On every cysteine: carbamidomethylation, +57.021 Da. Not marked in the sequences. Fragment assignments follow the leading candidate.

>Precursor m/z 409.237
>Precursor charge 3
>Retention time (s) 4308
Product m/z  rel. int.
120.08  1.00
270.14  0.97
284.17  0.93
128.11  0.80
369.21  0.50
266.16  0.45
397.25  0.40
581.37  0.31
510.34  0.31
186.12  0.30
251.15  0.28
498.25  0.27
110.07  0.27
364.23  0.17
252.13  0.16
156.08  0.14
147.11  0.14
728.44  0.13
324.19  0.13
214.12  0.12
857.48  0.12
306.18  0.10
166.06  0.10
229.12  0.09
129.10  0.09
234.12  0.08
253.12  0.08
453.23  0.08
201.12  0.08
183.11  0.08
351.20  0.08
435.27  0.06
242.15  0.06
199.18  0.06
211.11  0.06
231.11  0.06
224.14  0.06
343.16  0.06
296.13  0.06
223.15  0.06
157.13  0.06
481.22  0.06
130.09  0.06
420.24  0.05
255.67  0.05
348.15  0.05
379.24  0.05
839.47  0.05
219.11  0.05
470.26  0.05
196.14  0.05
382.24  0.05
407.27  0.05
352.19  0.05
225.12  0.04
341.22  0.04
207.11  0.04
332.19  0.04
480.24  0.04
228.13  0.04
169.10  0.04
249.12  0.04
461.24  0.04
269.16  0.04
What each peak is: y1 (147.11); y2 (284.17); y3 (397.25); y4 (510.34); y4++ (255.67); y5 (581.37); y6 (728.44); y7 (857.48); b2 (270.14); b3 (369.21); b4 (498.25); y1-H2O (129.10); y1-NH3 (130.09); y2-H2O (266.16); y3-H2O (379.24); y7-H2O (839.47); y7-H2O++ (420.24); b2-H2O (252.13); b2-NH3 (253.12); b3-H2O (351.20); b3-NH3 (352.19); b4-H2O (480.24); b4-NH3 (481.22); a1 (128.11); a2 (242.15); a3 (341.22); a4 (470.26); int(NV-CO) (186.12); int(VE-CO) (201.12); int(VE-H2O) (211.11); int(NV) (214.12); int(FA) (219.11); int(IH-CO) (223.15); int(VE) (229.12); int(IH) (251.15); int(FAL) (332.19); int(NVE) (343.16); int(EFA) (348.15); int(LIH) (364.23); int(ALIH) (435.27); int(EFAL) (461.24); H immonium (110.07); F immonium (120.08)
Proposed sequence: (ac)-LNVEFALIHK
Chance of being right: 0.99
Elemental formula: C58H92N14O15 | Matched intensity: 87% | Measured neutral mass: 1224.689 Da | Order not shown by the fragments: L1-N2

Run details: The sample material stems from Homo sapiens. Sample details: clinical group: histologically normal; time: adult; material: ovary; extract: SDS-PAGE gel protein fractionation; method: gel fractionation, LTQ Orbitrap Elite; fraction: 18. The protein sample was treated with trypsin for digestion. The peptide ions were fragmented by HCD.